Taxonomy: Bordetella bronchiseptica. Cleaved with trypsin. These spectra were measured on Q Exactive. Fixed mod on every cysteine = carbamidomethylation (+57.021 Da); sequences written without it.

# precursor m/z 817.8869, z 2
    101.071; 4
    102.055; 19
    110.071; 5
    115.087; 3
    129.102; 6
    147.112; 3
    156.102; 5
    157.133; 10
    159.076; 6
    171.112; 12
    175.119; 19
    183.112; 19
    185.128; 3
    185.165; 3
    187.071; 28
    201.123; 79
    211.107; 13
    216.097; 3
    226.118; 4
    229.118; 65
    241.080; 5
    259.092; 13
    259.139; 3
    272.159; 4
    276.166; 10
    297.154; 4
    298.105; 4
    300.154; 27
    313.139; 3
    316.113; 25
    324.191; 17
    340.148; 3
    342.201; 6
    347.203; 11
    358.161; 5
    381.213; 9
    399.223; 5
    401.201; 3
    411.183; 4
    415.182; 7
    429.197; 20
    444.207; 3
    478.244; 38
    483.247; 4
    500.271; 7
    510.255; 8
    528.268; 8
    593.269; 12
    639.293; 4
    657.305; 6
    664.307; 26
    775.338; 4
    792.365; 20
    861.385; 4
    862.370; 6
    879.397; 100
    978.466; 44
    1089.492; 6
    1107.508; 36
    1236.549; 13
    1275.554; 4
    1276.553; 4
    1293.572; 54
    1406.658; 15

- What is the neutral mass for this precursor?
  Evaluating 2 × (m/z − 1.00728) gives 1633.759 Da.

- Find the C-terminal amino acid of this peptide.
  It is arginine (R).

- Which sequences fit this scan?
  1. EVLGEEVSQADMATR (firm, 99%)

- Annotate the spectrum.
  imm Q = 101.071 | a1 = 102.055 | internal GE-CO = 159.076 | internal LG = 171.112 | y1 = 175.119 | internal GE = 187.071 | a2 = 201.123 | b2-H2O = 211.107 | internal SQ = 216.097 | b2 = 229.118 | internal EE-H2O = 241.080 | internal EE = 259.092 | y2-NH3 = 259.139 | y2 = 276.166 | internal GEE-H2O = 298.105 | internal LGE = 300.154 | internal GEE = 316.113 | b3-H2O = 324.191 | internal EEV-H2O = 340.148 | b3 = 342.201 | y3 = 347.203 | internal EEV = 358.161 | b4-H2O = 381.213 | b4 = 399.223 | internal GEEV = 415.182 | internal LGEE = 429.197 | internal EVSQ = 444.207 | y4 = 478.244 | a5 = 500.271 | b5-H2O = 510.255 | b5 = 528.268 | y5 = 593.269 | b6-H2O = 639.293 | b6 = 657.305 | y6 = 664.307 | y7-NH3 = 775.338 | y7 = 792.365 | y8-H2O = 861.385 | y8-NH3 = 862.370 | y8 = 879.397 | y9 = 978.466 | y10-H2O = 1089.492 | y10 = 1107.508 | y11 = 1236.549 | y12-H2O = 1275.554 | y12-NH3 = 1276.553 | y12 = 1293.572 | y13 = 1406.658

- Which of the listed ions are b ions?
  b2, b3, b4, b5 and b6.

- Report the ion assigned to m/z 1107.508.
  Peak at m/z 1107.508, assigned y10: the last 10 residues (EVSQADMATR), charge 1+.

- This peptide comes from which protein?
  Ribonucleoside-diphosphate reductase (L490_4198, A0ABR4RHX3), residues 239 to 253.

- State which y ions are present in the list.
  y1, y2, y3, y4, y5, y6, y7, y8, y9, y10, y11, y12 and y13.